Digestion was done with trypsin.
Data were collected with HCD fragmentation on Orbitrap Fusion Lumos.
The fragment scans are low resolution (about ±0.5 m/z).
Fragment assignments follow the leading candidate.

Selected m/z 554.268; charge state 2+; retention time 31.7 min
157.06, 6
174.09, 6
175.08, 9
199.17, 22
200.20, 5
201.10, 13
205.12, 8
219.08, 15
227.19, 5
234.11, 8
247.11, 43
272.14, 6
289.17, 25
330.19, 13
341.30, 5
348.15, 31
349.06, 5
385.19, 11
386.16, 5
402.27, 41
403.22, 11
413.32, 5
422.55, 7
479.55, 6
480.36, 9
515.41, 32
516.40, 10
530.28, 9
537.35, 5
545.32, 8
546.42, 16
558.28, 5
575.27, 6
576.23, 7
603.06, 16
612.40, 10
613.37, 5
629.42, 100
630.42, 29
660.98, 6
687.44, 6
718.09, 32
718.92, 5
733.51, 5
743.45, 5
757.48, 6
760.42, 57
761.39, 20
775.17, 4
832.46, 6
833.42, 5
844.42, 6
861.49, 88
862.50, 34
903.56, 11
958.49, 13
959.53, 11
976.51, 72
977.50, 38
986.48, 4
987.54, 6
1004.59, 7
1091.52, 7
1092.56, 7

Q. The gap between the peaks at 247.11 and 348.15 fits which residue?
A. Spacing 101.04 -> threonine (T), residue mass 101.05.

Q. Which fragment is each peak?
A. [(157.06, "y1-H2O"), (175.08, "y1"), (219.08, "a2"), (247.11, "b2"), (272.14, "y2-NH3"), (289.17, "y2"), (330.19, "b3-H2O"), (348.15, "b3"), (385.19, "y3-NH3"), (402.27, "y3"), (403.22, "y3 isotope"), (515.41, "y4"), (516.40, "y4 isotope"), (545.32, "precursor-H2O++"), (575.27, "b5-H2O"), (576.23, "b5-NH3"), (612.40, "y5-NH3"), (613.37, "y5-NH3 isotope"), (629.42, "y5"), (630.42, "y5 isotope"), (743.45, "y6-NH3"), (760.42, "y6"), (761.39, "y6 isotope"), (844.42, "y7-NH3"), (861.49, "y7"), (862.50, "y7 isotope"), (958.49, "y8-H2O"), (976.51, "y8"), (977.50, "y8 isotope")]

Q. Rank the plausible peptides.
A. MDTMNLINR 0.99

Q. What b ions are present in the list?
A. b2 and b3.

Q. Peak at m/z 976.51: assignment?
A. m/z 976.51 is labelled y8, which refers to the last 8 residues (DTMNLINR), charge 1+.

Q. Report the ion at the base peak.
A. You are looking at y5 at m/z 629.42, which corresponds to the last 5 residues (NLINR), charge 1+.

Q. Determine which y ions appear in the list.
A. y1, y2, y3, y4, y5, y6, y7 and y8.